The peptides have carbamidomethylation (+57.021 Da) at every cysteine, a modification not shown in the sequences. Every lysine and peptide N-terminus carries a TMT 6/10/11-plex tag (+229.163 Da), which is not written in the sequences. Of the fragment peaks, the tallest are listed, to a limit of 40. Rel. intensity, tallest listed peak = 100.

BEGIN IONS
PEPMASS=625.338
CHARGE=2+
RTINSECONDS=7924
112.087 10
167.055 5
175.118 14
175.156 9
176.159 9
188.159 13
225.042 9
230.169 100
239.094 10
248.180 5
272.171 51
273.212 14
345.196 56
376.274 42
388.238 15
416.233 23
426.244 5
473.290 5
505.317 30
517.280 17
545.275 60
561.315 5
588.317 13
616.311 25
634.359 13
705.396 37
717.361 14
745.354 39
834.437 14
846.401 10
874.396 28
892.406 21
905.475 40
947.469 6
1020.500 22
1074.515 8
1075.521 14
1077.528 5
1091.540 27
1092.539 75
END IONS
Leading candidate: DAEAEEK
How sure: confident, 99%
Explained intensity: 63%; Backbone bonds with an ion: 6 of 6; Protein's organism: Chlamydomonas reinhardtii; Measured neutral mass: 1248.661 Da
Marked peaks: 230.169 -> whole tag, 345.196 -> b1, 376.274 -> y1, 388.238 -> a2, 416.233 -> b2, 505.317 -> y2, 517.280 -> a3, 545.275 -> b3, 588.317 -> a4, 616.311 -> b4, 634.359 -> y3, 705.396 -> y4, 717.361 -> a5, 745.354 -> b5, 834.437 -> y5, 846.401 -> a6, 874.396 -> b6, 905.475 -> y6

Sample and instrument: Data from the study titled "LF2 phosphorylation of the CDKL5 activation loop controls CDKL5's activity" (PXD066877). Biological source: Chlamydomonas reinhardtii. Sample details: method: TMT 6-plex, Q Exactive Plus. Digest: trypsin. Fragmentation: HCD.